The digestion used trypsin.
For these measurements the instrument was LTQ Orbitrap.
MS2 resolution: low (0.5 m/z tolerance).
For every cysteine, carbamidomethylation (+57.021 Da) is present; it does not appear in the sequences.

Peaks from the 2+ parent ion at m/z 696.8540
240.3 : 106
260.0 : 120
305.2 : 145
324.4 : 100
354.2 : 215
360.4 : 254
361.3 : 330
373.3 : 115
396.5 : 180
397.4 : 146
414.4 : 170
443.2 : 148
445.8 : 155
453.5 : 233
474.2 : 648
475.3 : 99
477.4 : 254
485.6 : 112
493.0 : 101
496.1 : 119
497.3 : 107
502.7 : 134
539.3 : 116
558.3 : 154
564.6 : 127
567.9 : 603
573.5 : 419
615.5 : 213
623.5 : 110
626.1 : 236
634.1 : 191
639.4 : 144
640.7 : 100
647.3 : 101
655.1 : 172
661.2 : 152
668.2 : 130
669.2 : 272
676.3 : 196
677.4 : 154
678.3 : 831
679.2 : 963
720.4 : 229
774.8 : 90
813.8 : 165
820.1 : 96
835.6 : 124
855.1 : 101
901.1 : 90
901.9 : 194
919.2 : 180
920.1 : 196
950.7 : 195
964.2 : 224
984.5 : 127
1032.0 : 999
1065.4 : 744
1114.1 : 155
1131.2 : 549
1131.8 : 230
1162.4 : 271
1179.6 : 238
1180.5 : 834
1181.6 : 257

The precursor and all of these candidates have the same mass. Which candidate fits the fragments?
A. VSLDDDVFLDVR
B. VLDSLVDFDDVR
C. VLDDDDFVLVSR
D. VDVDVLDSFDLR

C: VLDDDDFVLVSR. Matched b and y ions stand at 2 for A, 3 for B, 16 for C and 2 for D.

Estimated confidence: very high
Peak assignments:
- y3+, 361.3
- y4+, 474.2
- y5+, 573.5
- y6+, 720.4
- y7+, 835.6
- y9+, 1065.4
- y10+, 1180.5
- y11++, 647.3
- b4+, 443.2
- b5+, 558.3
- b7+, 820.1
- b8+, 919.2
- y4+ M+1, 475.3
- y10+ M+1, 1181.6